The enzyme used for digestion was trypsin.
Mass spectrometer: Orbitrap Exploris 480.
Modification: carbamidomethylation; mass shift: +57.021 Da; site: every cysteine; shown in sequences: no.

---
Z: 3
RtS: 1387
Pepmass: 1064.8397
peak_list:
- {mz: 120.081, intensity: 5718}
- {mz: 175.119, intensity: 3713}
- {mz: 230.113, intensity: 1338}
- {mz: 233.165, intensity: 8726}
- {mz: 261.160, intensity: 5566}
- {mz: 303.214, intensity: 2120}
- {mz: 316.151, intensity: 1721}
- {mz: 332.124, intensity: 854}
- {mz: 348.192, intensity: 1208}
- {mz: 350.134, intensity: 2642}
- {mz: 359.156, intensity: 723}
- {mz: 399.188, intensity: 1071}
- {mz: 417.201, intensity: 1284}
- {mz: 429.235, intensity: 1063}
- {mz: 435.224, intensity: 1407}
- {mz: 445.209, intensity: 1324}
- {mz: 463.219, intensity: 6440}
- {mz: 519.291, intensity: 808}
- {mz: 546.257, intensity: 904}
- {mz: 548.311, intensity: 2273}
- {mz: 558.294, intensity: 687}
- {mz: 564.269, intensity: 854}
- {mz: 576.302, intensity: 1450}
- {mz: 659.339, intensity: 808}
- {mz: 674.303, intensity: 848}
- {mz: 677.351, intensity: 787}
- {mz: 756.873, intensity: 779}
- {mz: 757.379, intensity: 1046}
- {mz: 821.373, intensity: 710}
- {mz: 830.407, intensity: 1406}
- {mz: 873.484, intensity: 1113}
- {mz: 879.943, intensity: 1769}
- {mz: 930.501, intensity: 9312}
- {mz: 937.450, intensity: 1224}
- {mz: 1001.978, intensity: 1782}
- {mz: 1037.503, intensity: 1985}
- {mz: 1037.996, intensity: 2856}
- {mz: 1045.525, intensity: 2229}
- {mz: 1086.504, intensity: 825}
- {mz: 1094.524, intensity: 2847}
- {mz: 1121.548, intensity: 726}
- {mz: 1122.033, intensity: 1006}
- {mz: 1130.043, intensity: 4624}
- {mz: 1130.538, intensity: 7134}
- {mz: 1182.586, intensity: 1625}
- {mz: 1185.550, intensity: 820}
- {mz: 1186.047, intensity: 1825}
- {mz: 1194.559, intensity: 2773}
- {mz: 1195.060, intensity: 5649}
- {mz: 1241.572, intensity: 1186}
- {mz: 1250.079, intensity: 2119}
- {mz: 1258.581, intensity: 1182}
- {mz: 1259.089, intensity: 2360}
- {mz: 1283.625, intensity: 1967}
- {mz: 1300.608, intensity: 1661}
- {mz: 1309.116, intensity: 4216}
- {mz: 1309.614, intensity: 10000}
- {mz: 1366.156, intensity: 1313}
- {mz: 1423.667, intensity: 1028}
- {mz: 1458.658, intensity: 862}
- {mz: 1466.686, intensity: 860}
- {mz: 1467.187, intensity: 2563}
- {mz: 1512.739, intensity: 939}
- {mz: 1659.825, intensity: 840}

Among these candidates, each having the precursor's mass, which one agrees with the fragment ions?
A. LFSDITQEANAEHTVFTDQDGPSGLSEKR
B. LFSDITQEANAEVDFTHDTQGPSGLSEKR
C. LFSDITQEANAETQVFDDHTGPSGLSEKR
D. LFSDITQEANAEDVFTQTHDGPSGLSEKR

Option D. Count the b and y ions that match: 20 for A, 23 for B, 20 for C and 27 for D.

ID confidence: very strong
Peak assignments: 175.119 = y1, 303.214 = y2, 519.291 = y4, 873.484 = y8, 930.501 = y9, 1045.525 = y10, 1182.586 = y11, 1283.625 = y12, 1512.739 = y14, 756.873 = y14(2+), 1659.825 = y15, 830.407 = y15(2+), 879.943 = y16(2+), 937.450 = y17(2+), 1001.978 = y18(2+), 1037.503 = y19(2+), 1094.524 = y20(2+), 1130.043 = y21(2+), 1194.559 = y22(2+), 1258.581 = y23(2+), 1309.116 = y24(2+), 1466.686 = y27(2+), 261.160 = b2, 348.192 = b3, 463.219 = b4, 576.302 = b5, 677.351 = b6, 1185.550 = y22-H2O(2+), 1186.047 = y22-NH3(2+), 1250.079 = y23-NH3(2+), 1300.608 = y24-NH3(2+), 445.209 = b4-H2O, 558.294 = b5-H2O, 659.339 = b6-H2O, 233.165 = a2, 435.224 = a4, 548.311 = a5, 230.113 = internal TQ, 316.151 = internal SDI, 332.124 = internal FSD-H2O, 350.134 = internal FSD, 359.156 = internal TQE, 417.201 = internal SDIT, 120.081 = imm(F), 757.379 = y14(2+) iso1, 1130.538 = y21(2+) iso1, 1195.060 = y22(2+) iso1, 1259.089 = y23(2+) iso1, 1309.614 = y24(2+) iso1, 1467.187 = y27(2+) iso1